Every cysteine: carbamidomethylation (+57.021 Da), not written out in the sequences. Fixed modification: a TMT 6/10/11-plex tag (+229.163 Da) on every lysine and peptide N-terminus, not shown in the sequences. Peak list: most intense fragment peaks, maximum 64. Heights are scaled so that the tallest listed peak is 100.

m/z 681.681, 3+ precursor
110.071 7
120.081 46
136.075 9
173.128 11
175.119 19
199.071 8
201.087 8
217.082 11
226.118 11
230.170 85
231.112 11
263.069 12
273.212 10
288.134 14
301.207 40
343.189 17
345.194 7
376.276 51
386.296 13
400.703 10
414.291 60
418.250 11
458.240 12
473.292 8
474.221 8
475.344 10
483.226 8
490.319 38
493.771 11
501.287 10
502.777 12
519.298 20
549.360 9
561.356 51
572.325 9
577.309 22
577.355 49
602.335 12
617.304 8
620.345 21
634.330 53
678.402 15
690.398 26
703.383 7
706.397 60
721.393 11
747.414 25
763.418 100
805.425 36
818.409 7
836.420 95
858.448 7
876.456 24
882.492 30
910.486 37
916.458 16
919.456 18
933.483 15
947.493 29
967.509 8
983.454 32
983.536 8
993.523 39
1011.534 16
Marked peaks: 175.119 -> y1 +R; 577.309 -> y5; 634.330 -> y6 +G; 747.414 -> y7 +L; 876.456 -> y8 +E; 947.493 -> y9 +A; 418.250 -> b2 +ST; 519.298 -> b3 +T; 620.345 -> b4 +T; 721.393 -> b5 +T; 836.420 -> b6 +D; 983.454 -> b7 +M[+15.9949]; 617.304 -> y6-17; 858.448 -> y8-18; 501.287 -> b3-18; 602.335 -> b4-18; 703.383 -> b5-18; 818.409 -> b6-18; 919.456 -> b7-64; 226.118 -> internal GPA; 120.081 -> immonium F; 230.170 -> intact tag
Call: STTTTDM[+15.9949]IAELGPAFSR (99%)
Molecular formula: C84[13C]4H144N21[15N]O31S
Monoisotopic mass: 2042.0193 Da
Bonds covered: 12 of 16
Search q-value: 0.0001
Order not fixed by the main ion series: S1-T2, P13-S16

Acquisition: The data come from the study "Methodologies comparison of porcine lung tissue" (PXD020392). Sample origin: Sus scrofa domesticus. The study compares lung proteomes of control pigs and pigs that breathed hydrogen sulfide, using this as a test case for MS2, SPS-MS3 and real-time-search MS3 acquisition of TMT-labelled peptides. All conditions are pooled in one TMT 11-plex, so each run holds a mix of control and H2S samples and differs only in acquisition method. Conditions of this sample: material: lung tissue; tmt mix: control and hydrogen sulfide inhalation lung samples; fraction: fraction 4. Protein digestion was performed with trypsin. Fragmentation by HCD; spectra measured on Orbitrap Fusion Lumos.